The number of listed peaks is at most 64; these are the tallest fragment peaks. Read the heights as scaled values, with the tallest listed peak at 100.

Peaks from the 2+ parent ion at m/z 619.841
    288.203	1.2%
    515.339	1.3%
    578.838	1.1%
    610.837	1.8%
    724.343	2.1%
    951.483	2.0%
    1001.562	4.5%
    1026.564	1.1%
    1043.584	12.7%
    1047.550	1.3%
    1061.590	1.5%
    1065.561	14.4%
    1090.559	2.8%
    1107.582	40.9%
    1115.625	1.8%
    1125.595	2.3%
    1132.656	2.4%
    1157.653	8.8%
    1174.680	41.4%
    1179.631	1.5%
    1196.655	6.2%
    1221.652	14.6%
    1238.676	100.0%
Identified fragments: 288.203 is y2+, 515.339 is y4+, 724.343 is b6+, 951.483 is b8+, 1107.582 is b9+, 1043.584 is b9-CH4SO+, 1090.559 is b9-NH3+, 610.837 is p-H2O++, 1238.676 is p+
Assignment: RPM[Oxidation]PPEARRL, probability 90%
Modifications: oxidation on M3
Formula: C52H91N19O14S
Intensity explained: 62%
Backbone bonds with an ion: 3 of 9
Protein: BCL-6 corepressor (BCOR, Q6W2J9)

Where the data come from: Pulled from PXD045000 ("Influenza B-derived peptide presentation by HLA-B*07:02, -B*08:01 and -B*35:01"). The material is from Homo sapiens. Data were acquired on peptides that had not been treated with a protease. These spectra were measured on Q Exactive.